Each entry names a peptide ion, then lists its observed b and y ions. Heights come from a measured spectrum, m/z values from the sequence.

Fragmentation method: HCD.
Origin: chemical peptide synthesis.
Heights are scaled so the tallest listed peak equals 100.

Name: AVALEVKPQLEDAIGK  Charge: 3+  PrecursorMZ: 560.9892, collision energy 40
147.113 53 = y1
159.113 11 = y3^2
171.113 100 = b2
204.134 61 = y2
242.150 40 = b3
317.218 12 = y3
388.255 13 = y4
485.764 11 = y9^2
503.282 10 = y5
549.811 10 = y10^2
632.325 12 = y6
720.409 4 = y13^2
739.417 6 = b14^2
745.409 10 = y7
873.468 5 = y8
970.520 42 = y9
1098.615 7 = y10

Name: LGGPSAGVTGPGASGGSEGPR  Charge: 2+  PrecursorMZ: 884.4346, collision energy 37
171.113 3 = b2
175.119 7 = y1
228.134 10 = b3
272.172 7 = y2
325.187 3 = b4
329.193 55 = y3
412.219 8 = b5
458.236 4 = y4
483.256 5 = b6
486.231 6 = y11^2
514.741 2 = y12^2
540.278 6 = b7
545.268 3 = y5
602.289 5 = y6
639.346 3 = b8
659.311 12 = y7
740.394 1 = b9
746.343 20 = y8
770.871 1 = y18^2
817.380 8 = y9
874.401 10 = y10
971.454 53 = y11
1028.476 75 = y12
1129.523 100 = y13
1228.592 18 = y14
1285.613 64 = y15
1356.650 15 = y16
1443.682 8 = y17

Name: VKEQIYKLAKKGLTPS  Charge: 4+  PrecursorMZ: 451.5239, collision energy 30
106.050 11 = y1
203.103 100 = y2
228.171 13 = b2
304.150 4 = y3
357.213 6 = b3
401.248 3 = b10^3
440.275 2 = y12^3
443.947 2 = b11^3
445.261 1 = b7^2
457.787 1 = y9^2
485.272 10 = b4
500.648 5 = b13^3
501.803 5 = b8^2
521.835 2 = y10^2
534.331 89 = b14^3
537.321 3 = b9^2
568.673 12 = y15^3
598.356 9 = b5
601.369 3 = b10^2
602.351 3 = y6
603.366 6 = y11^2
659.908 2 = y12^2
665.416 7 = b11^2
693.927 2 = b12^2
730.446 3 = y7
750.469 2 = b13^2
761.419 6 = b6
800.993 2 = b14^2
801.483 4 = y8
889.514 2 = b7

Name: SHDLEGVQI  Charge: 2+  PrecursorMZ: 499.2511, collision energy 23
132.102 28 = y1
260.160 24 = y2
369.674 34 = b7^2
433.704 14 = b8^2
453.209 6 = b4
582.252 14 = b5
639.273 52 = b6
738.342 100 = b7
866.400 49 = b8

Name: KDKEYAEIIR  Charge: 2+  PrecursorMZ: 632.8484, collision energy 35
175.119 37 = y1
244.129 27 = b2
288.203 8 = y2
372.224 10 = b3
401.287 19 = y3
489.251 1 = b8^2
501.267 6 = b4
511.287 22 = y8^2
530.330 14 = y4
568.801 8 = y9^2
601.367 46 = y5
664.330 4 = b5
735.367 2 = b6
764.430 100 = y6
864.410 5 = b7
893.473 87 = y7
977.494 5 = b8
1021.568 49 = y8
1090.578 1 = b9
1136.595 60 = y9